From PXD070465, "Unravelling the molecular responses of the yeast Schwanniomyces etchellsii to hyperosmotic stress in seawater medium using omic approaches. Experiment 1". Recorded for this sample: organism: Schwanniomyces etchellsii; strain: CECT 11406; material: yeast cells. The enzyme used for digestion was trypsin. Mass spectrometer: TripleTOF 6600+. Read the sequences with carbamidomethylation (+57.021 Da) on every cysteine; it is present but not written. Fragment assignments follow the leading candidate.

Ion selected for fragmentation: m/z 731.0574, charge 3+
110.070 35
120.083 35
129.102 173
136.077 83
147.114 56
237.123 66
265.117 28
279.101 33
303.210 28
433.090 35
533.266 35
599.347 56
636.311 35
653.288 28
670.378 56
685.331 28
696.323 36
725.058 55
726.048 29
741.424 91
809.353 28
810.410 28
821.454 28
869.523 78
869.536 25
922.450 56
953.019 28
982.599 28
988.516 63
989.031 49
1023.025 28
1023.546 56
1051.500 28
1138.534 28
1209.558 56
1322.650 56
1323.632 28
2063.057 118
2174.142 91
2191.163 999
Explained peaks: 147.114: y1 | 599.347: y6 | 670.378: y7 | 741.424: y8 | 869.523: y9 | 982.599: y10 | 988.516: y19²⁺ | 2063.057: y20 | 809.353: b7 | 922.450: b8 | 1138.534: b10 | 1209.558: b11 | 1322.650: b12 | 1023.025: b20²⁺ | 129.102: y1-H2O | 533.266: b5-H2O | 725.058: parent-H2O³⁺ | 2191.163: parent | 136.077: imm Y
Candidate: KSATYEEISEAIKAAANGPLK (confident)
Precursor mass error: -1.3 ppm | Backbone bonds with an ion: 11 of 20 | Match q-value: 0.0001 | Measured neutral mass: 2190.150 Da | Residues whose order the peaks leave open: A3-E7, S9-E10, A16-L20